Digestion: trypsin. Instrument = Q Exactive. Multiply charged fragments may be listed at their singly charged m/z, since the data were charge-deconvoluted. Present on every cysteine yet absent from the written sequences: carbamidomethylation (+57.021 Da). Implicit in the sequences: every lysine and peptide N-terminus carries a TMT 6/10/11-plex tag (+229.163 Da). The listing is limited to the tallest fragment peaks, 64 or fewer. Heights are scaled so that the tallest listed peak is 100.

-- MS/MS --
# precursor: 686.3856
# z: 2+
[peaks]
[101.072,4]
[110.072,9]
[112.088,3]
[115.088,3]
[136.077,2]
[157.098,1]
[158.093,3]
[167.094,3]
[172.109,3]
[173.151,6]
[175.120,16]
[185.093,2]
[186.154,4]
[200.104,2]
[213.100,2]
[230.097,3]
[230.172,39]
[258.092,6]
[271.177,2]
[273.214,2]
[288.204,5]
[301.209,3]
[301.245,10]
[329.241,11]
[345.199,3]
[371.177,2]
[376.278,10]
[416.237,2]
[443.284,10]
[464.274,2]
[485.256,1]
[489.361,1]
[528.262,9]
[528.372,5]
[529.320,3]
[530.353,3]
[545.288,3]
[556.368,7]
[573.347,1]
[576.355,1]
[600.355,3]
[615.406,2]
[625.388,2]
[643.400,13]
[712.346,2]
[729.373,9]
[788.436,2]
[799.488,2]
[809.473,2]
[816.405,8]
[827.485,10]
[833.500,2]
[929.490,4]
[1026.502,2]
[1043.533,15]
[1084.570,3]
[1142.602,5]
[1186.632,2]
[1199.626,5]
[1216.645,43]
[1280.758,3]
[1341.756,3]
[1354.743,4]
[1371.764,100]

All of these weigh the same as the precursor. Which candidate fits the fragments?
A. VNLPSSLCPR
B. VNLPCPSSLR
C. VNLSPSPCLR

Candidate C. b and y ions that find a matching peak: 9 for A, 9 for B and 13 for C.

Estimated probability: 0.99
Annotation:
* 112.088 = immonium R-NH3
* 158.093 = y1-NH3
* 175.120 = y1
* 230.172 = whole tag
* 271.177 = y2-NH3
* 288.204 = y2
* 301.245 = a1
* 329.241 = b1
* 371.177 = internal PCL
* 443.284 = b2
* 528.262 = y4-NH3
* 528.372 = a3
* 545.288 = y4
* 556.368 = b3
* 615.406 = a4
* 625.388 = b4-H2O
* 643.400 = b4
* 712.346 = y6-NH3
* 729.373 = y6
* 799.488 = a6
* 809.473 = b6-H2O
* 816.405 = y7
* 827.485 = b6
* 929.490 = y8
* 1026.502 = y9-NH3
* 1043.533 = y9
* 1084.570 = b8
* 1371.764 = parent